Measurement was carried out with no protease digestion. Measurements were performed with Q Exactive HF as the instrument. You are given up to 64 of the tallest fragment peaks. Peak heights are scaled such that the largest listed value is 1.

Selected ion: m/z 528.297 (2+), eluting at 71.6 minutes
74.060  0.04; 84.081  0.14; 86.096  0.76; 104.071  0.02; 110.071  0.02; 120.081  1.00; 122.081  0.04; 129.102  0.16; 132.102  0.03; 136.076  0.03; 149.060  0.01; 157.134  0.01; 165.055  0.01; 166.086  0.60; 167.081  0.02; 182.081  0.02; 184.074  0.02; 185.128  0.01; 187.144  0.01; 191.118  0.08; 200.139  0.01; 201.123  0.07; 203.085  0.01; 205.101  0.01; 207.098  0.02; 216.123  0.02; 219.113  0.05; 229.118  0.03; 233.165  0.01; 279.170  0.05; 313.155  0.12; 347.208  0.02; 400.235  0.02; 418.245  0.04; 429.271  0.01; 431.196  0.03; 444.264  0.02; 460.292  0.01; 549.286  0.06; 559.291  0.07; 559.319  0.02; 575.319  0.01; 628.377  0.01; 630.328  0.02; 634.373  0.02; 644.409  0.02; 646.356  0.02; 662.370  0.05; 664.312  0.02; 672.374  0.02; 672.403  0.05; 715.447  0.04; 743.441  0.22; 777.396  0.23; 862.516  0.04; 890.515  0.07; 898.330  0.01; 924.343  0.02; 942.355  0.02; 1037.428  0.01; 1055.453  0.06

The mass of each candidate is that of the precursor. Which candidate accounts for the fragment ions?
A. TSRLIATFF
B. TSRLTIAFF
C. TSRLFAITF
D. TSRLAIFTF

It's B: TSRLTIAFF. Looking at matched b and y ions, we get 4 for A, 6 for B, 2 for C and 2 for D.

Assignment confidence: 0.95
Annotated peaks: 166.086 y1 +F, 313.155 y2 +F, 559.319 b5, 672.403 b6 +I, 743.441 b7 +A, 890.515 b8 +F, 74.060 a1, 644.409 a6, 715.447 a7, 862.516 a8, 157.134 internal IA-CO, 185.128 internal IA, 191.118 internal AF-CO, 219.113 internal AF, 86.096 Imm-L/I, 120.081 Imm-F